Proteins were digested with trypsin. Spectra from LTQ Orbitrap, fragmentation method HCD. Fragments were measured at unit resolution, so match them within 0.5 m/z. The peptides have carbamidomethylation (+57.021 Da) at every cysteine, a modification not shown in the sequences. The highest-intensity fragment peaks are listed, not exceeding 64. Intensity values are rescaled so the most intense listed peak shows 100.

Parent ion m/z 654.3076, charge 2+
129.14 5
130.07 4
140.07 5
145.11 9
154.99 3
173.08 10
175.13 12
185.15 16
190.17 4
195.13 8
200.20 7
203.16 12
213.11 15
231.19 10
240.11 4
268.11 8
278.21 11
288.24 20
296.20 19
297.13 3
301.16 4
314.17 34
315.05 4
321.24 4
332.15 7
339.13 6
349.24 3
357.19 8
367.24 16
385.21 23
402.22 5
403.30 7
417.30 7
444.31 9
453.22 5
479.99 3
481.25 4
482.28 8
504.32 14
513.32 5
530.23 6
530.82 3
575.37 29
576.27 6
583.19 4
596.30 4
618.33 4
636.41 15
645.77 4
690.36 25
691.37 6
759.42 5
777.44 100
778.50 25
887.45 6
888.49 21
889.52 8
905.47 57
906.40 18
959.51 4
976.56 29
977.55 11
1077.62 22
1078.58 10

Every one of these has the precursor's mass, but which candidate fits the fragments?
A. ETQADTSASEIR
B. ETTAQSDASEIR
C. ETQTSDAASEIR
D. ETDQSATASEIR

B, ETTAQSDASEIR. How many b and y ions match? 9 for A, 16 for B, 7 for C and 9 for D.

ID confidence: 0.99
Assigned peaks: 175.13: y1+ | 288.24: y2+ | 417.30: y3+ | 504.32: y4+ | 575.37: y5+ | 690.36: y6+ | 777.44: y7+ | 905.47: y8+ | 453.22: y8++ | 976.56: y9+ | 1077.62: y10+ | 231.19: b2+ | 332.15: b3+ | 403.30: b4+ | 618.33: b6+ | 759.42: y7-H2O+ | 887.45: y8-H2O+ | 888.49: y8-NH3+ | 444.31: y8-H2O++ | 959.51: y9-NH3+ | 213.11: b2-H2O+ | 314.17: b3-H2O+ | 385.21: b4-H2O+ | 513.32: b5-H2O+ | 203.16: a2+ | 576.27: y5+ iso1 | 691.37: y6+ iso1 | 778.50: y7+ iso1 | 889.52: y8-NH3+ iso1 | 906.40: y8+ iso1 | 977.55: y9+ iso1 | 1078.58: y10+ iso1